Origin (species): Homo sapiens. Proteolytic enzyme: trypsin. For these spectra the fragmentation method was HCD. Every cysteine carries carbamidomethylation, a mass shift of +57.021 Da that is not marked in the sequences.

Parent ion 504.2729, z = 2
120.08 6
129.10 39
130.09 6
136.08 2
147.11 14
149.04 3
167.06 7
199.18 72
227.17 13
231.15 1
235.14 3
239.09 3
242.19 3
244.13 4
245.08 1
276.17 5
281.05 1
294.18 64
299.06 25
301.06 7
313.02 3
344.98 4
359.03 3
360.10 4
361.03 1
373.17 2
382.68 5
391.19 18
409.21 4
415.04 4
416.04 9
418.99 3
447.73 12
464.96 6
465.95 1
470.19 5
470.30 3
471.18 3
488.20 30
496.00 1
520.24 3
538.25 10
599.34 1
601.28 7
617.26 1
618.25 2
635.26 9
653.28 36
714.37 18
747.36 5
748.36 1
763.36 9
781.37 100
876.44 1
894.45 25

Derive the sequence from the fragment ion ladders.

Precursor m/z 504.2729 at 2+ works out to 1006.531 Da neutral mass.

y ions: C-terminus first, starting mass water plus a proton (19.018):
y1 147.11: +128.09 = K
y2 294.18: +147.07 = F
y3 409.21: +115.03 = D
y4 538.25: +129.04 = E
y5 653.28: +115.03 = D
y6 781.37: +128.09 = K
y7 894.45: +113.08 = L/I
Delta mass, final y ion to intact peptide (MH+): 113.09 = L/I

From a start of one proton (1.007), the b ions read from the N-terminal end:
b2 227.17: +226.16 = perhaps L/I + L/I
b4 470.30: +243.13 = perhaps D + K, or R + S (order unknown)
b5 599.34: +129.04 = E
b6 714.37: +115.03 = D
MH+ - H2O - last b ion: 275.16 = perhaps F + K (order unknown)

The peptide in the match is IIKDEDFK, at 1006.534 Da by calculation. The ladders do not distinguish L from I.

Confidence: 0.99
Explained peaks:
immonium F 120.08
y1-H2O 129.10
y1-NH3 130.09
y1 147.11
a2 199.18
b2 227.17
internal IK 242.19
internal KD 244.13
internal DE 245.08
y2-H2O 276.17
y2 294.18
internal DED 360.10
internal KDE 373.17
y6-NH3^2 382.68
y6^2 391.19
y3 409.21
y7^2 447.73
b4 470.30
internal KDED 488.20
y4-H2O 520.24
y4 538.25
b5 599.34
y5-H2O 635.26
y5 653.28
b6 714.37
y6-H2O 763.36
y6 781.37
y7-H2O 876.44
y7 894.45